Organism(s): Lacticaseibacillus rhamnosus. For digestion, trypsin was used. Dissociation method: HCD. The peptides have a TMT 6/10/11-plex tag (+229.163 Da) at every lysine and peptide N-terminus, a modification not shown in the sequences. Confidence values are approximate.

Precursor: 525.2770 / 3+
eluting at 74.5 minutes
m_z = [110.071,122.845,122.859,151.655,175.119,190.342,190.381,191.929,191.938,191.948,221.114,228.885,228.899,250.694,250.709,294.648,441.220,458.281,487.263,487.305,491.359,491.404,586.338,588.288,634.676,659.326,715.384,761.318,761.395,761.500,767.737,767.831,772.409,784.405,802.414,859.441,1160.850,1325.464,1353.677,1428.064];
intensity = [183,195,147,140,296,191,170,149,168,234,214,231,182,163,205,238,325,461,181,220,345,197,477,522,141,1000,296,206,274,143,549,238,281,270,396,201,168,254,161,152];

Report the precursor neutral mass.
Neutral mass: 1572.809 Da; formula: (m/z − 1.00728) × 3.

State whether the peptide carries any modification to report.
None.

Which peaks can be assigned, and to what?
110.071 = imm. H | 175.119 = y1 | 221.114 = y3^2 | 294.648 = y4^2 | 441.220 = y3 | 458.281 = b2 | 586.338 = b3 | 588.288 = y4 | 659.326 = y5 | 715.384 = b4 | 772.409 = y6 | 784.405 = b5-H2O | 802.414 = b5 | 859.441 = y7

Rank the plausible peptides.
{"LDQESLAFHER": "99%"}

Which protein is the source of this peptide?
Thymidylate kinase (tmk, A0A508Z627), residues 159 to 169.

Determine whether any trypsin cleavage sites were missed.
No site was missed.